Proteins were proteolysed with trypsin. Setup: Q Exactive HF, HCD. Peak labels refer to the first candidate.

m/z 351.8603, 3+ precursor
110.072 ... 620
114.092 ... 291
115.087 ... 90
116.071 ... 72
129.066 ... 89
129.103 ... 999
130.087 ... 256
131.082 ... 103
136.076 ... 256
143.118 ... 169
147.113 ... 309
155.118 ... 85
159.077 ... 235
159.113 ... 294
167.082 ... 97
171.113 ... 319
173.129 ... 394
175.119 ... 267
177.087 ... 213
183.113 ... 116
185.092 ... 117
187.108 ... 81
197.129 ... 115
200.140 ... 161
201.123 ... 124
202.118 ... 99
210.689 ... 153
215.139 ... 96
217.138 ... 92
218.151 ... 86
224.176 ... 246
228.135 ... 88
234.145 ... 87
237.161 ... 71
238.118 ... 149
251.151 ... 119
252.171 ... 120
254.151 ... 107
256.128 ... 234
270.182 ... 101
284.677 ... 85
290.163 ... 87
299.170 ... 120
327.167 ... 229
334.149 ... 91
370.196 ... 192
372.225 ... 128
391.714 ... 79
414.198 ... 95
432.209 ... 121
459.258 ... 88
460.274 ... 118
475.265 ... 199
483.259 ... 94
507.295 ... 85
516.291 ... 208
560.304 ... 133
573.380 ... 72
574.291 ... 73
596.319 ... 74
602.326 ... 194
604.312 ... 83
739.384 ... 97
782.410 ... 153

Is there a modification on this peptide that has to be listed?
No, none to report.

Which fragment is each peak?
y1 +K	147.113
y3 +PQ	372.225
y4 +S	459.258
y5 +H	596.319
y7 +SV	782.410
y7++	391.714
y8+++ +I	299.170
b2 +AS	159.077
y1-H2O	129.103
y1-NH3	130.087
y9-NH3++	483.259
b3-H2O	254.151
a2	131.082
imm(H)	110.072

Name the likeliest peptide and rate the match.
ASISVHSPQK
How sure: 0.99